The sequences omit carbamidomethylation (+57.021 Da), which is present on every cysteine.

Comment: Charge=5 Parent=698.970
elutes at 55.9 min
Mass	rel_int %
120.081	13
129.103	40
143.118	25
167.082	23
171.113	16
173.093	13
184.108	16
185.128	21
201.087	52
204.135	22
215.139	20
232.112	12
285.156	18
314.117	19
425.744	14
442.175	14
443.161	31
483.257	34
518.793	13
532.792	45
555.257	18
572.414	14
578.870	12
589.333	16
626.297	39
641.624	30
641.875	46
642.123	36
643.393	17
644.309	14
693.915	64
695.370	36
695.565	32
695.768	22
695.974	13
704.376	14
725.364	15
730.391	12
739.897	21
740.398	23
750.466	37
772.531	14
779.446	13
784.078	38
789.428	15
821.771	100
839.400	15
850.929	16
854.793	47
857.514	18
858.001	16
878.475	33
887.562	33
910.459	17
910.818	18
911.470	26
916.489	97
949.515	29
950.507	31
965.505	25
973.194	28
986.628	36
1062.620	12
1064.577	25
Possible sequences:
1. QMAEIAVNAVLTVADMERRDVDFELIKVEGK as its M+1 isotope - 0.90
Share of listed intensity explained: 45% | Cleavages seen: 10 of 30 | Source protein: T-complex protein 1 subunit epsilon (CCT5, P48643) | Location: 184-214 | Measured neutral mass: 3489.814 Da (M+1 peak) | Stretches of unproven order: Q1-I5, T12-V21, F23-E29, G30-K31
Annotated peaks: 120.081: imm F | 129.103: y1-H2O | 204.135: y2 | 232.112: a2 | 285.156: int AVN | 314.117: b3-NH3 | 442.175: b4-H2O | 443.161: b4-NH3 | 555.257: b5-H2O | 589.333: y10++ | 626.297: b6-H2O | 644.309: b6 | 695.370: precursor-NH3^5 | 695.565: precursor-NH3^5 isotope | 695.768: precursor-NH3^5 2nd isotope | 695.974: precursor-NH3^5 3rd isotope | 725.364: b7-H2O | 784.078: y20+++ | 821.771: y21+++ | 854.793: y22+++ | 878.475: y23+++ | 916.489: y24+++ | 949.515: y25+++ | 973.194: y26+++ | 1062.620: y9

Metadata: The sample was obtained from Homo sapiens. Proteins were cut into peptides with trypsin. Fragmentation by HCD.